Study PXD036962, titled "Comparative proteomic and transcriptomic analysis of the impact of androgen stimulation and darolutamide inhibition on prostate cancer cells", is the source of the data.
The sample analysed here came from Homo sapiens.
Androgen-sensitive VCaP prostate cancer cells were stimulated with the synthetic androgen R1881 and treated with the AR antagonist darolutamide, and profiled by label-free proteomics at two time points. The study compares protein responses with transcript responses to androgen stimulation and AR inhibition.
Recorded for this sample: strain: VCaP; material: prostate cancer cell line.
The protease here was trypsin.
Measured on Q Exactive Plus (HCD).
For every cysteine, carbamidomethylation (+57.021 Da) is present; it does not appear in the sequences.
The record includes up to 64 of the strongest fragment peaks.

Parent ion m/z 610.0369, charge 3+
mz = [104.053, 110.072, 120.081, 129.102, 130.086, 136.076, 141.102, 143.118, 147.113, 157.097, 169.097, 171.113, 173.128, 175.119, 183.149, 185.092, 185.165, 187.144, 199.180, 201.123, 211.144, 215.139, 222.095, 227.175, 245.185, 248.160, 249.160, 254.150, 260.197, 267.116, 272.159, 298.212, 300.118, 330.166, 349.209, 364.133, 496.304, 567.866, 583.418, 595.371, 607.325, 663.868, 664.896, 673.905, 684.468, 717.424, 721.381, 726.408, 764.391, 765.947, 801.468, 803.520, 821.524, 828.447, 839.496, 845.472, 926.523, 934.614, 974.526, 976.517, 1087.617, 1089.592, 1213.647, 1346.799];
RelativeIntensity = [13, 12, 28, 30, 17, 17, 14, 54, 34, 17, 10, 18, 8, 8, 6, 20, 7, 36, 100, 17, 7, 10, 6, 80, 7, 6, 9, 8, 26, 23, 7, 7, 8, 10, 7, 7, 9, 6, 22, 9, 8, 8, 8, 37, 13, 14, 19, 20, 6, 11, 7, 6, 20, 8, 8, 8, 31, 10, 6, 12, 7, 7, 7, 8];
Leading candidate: ILAPSPDSLLHTPLIIK
Probability correct: 99%
Other candidates: nothing close
PTMs: none; Error: +1.0 ppm; Share of listed intensity explained: 59%; Bond coverage: 12 of 16; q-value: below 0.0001; Taxon: Homo sapiens; Observed mass: 1827.089 Da
Marked peaks:
y1	147.113
y2	260.197
y3++	187.144
y5	583.418
y6	684.468
y7	821.524
y8	934.614
y10++	567.866
y12	1346.799
y12++	673.905
y13++	717.424
y14++	765.947
y15++	801.468
b2	227.175
b3	298.212
y1-H2O	129.102
y1-NH3	130.086
y7-H2O	803.520
y12-H2O++	664.896
a2	199.180
internal AP-CO	141.102
internal PS-CO	157.097
internal AP	169.097
internal SL-CO	173.128
internal PL-CO	183.149
internal PS	185.092
internal SL	201.123
internal PL	211.144
internal SPD	300.118
immonium H	110.072